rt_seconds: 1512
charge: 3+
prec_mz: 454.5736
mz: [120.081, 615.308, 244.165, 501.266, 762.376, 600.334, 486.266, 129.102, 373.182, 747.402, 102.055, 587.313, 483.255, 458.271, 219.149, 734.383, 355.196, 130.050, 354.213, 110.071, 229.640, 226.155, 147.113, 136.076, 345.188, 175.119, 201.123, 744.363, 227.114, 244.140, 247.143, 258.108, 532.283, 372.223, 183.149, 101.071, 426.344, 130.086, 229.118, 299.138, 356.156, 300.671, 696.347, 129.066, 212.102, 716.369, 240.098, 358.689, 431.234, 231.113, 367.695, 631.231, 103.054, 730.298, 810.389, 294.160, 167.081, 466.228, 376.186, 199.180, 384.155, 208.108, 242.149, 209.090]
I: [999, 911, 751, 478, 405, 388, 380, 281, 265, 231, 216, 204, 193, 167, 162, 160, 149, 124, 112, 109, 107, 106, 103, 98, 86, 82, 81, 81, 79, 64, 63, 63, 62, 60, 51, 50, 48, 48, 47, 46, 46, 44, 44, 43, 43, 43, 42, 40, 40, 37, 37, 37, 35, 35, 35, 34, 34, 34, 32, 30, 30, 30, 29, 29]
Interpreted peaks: 101.071 [imm Q], 102.055 [imm E], 120.081 [imm F], 129.102 [y1-H2O], 130.086 [y1-NH3], 147.113 [y1], 201.123 [VE-CO internal], 219.149 [FV-CO internal], 226.155 [y2-H2O], 227.114 [b2-NH3], 229.118 [VE internal], 240.098 [EQ-H2O internal], 244.140 [b2], 244.165 [y2], 247.143 [FV internal], 258.108 [EQ internal], 300.671 [y5++], 345.188 [a3], 354.213 [y3-H2O], 355.196 [y3-NH3], 356.156 [b3-NH3], 372.223 [y3], 373.182 [b3], 376.186 [EFV internal], 458.271 [a4], 483.255 [y4-H2O], 486.266 [b4], 501.266 [y4], 587.313 [a5], 600.334 [y5], 615.308 [b5], 734.383 [a6], 744.363 [b6-H2O], 747.402 [y6], 762.376 [b6]
Peptide: SRELEFVEQPK
Assignment confidence: near certain, 99%
Modifications: none
Chemical formula: C60H96N16O20
Calculated mass: 1360.6987 Da
Intensity explained: 84%
Cleavages seen: 9 of 10
Source protein: Coiled-coil domain-containing protein 141 (CCDC141, Q6ZP82)
Residues: 805-815
Taxon: Homo sapiens
Stretches of unproven order: S1-R2

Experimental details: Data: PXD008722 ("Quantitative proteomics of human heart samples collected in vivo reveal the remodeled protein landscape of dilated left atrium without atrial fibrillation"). Species: Homo sapiens. For digestion, trypsin was used. MS2 spectra: HCD, acquired on Q Exactive.